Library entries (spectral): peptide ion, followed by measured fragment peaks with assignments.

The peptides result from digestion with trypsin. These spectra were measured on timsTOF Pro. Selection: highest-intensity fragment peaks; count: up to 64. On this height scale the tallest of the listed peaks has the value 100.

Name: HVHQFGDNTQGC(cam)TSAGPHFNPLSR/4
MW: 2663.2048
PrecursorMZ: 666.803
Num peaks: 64
266.122 19 int(HQ)
356.179 25 b3-H2O
374.193 15 b3
393.181 30
395.176 14
411.185 31 b7(2+)
454.712 14
455.256 12 y4-NH3
468.202 31 b8(2+)
472.279 52 y4
479.127 10
481.149 13
482.218 22
484.253 21 y8(2+)
489.200 11
495.721 11
496.219 43
502.246 40 b4
504.728 16
510.221 15 b9-NH3(2+)
512.764 22 y9(2+)
518.731 37 b9(2+)
527.241 15
548.283 29 y10(2+)
552.739 11
570.216 12
574.246 13 b10-NH3(2+)
585.233 19
586.132 12
586.328 41 y5
586.733 16
587.226 12
591.799 44 y11(2+)
596.709 17
609.726 22
617.282 14
618.726 20
619.230 31
621.315 25 a5
629.286 13
633.310 21 y12-H2O(2+)
642.320 65 y12(2+)
649.313 16 b5
658.536 13
668.712 19
676.323 13
713.329 22 y13-H2O(2+)
722.340 14 y13(2+)
722.838 28
733.388 80 y6
750.846 100 y14(2+)
756.336 13
783.305 12
806.364 36 y15-NH3(2+)
815.375 39
821.360 35 b7
870.444 19 y7
887.387 11
935.404 45 b8
967.497 34 y8
1024.518 45 y9
1036.451 21 b9
1095.562 27 y10
1097.573 17
Conf.: 0.99

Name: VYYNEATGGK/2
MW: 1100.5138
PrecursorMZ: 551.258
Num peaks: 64
235.142 18 a2
261.083 7
263.136 8 b2
275.073 9
296.112 14
296.120 6
297.134 6
299.135 18
301.101 6
304.123 7
335.122 9
362.200 23 y4
363.197 8
367.111 6
380.057 6
383.186 6
390.124 6
394.662 12
399.238 6
402.182 7
407.137 13
407.153 9 int(YNE)
407.198 6
411.144 8
429.169 6
433.232 21 y5
459.179 8
462.175 7
464.232 7
473.207 6
491.218 6
493.228 7
508.249 7
513.231 8
543.213 6
553.227 6
553.253 8
556.195 6
562.276 12 y6
565.306 8
570.205 8
584.266 7
584.764 7
587.177 10
600.311 7
619.325 6
630.245 6
636.222 7
642.232 6
670.316 8
676.317 56 y7
688.281 6
691.171 7
700.251 6
723.368 7
736.361 7
761.329 10
762.346 11
764.342 6
821.359 9 y8-H2O
839.374 100 y8
864.383 6
1002.445 26 y9
1005.455 6
Conf.: 0.99